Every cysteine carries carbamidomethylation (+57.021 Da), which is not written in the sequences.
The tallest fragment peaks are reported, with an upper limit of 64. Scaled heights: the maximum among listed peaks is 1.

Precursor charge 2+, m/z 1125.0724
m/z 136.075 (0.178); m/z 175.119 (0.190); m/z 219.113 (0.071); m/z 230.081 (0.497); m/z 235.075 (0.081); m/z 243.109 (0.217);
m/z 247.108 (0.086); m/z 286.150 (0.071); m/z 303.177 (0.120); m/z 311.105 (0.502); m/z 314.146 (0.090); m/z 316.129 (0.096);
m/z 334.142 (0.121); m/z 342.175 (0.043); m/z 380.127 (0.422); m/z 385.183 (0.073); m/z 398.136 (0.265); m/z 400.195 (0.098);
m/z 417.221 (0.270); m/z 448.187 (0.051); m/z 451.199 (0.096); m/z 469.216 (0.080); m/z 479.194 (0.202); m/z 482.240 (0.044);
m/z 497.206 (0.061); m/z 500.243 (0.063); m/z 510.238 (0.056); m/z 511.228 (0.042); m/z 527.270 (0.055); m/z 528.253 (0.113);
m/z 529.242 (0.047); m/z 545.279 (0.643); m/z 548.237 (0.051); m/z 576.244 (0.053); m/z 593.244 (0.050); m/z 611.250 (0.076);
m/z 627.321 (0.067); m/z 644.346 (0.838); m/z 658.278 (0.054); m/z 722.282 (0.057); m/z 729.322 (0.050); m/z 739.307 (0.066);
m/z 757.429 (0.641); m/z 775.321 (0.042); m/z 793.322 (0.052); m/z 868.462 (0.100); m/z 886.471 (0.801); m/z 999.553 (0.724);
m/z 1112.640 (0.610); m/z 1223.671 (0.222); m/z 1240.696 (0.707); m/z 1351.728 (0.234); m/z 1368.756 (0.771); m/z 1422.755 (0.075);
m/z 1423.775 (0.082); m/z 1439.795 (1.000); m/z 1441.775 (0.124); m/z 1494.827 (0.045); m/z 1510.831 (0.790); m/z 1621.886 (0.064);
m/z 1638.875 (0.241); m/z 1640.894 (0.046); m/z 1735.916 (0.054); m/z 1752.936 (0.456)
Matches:
1. YM(+15.99)SVNQAAQQLLEIVQNQR 0.99
Modifications: oxidation on M2
Elemental formula: C95H157N29O32S
Monoisotopic mass: 2248.1270 Da
Precursor mass error: +1.4 ppm
Backbone bonds with an ion: 17 of 18
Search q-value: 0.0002
Observed mass: 2248.130 Da
Fragment matches: immonium Y 136.08, y1 175.12, internal-M(+15.99)S 235.08, internal-NQ 243.11, b2-CH4SO 247.11, y2-NH3 286.15, y2 303.18, b2 311.11, internal-NQA 314.15, internal-M(+15.99)SV-H2O 316.13, internal-M(+15.99)SV 334.14, internal-VNQ 342.18, b3-H2O 380.13, internal-NQAA 385.18, b3 398.14, y3-NH3 400.20, y3 417.22, internal-M(+15.99)SVN 448.19, b4-H2O 479.19, b4 497.21, y4-H2O 527.27, y4-NH3 528.25, y4 545.28, b5 611.25, y5-NH3 627.32, y5 644.35, b6-NH3 722.28, b6 739.31, y6 757.43, b7-NH3 793.32, y7-H2O 868.46, y7 886.47, y8 999.55, y9 1112.64, y10-NH3 1223.67, y10 1240.70, y11-NH3 1351.73, y11 1368.76, y12-NH3 1422.76, y12 1439.80, y13 1510.83, y14 1638.88, y15-NH3 1735.92, y15 1752.94

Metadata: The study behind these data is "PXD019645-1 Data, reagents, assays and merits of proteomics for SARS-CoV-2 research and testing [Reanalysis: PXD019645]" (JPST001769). Proteolytic enzyme: trypsin. The instrument used was Orbitrap Fusion Lumos.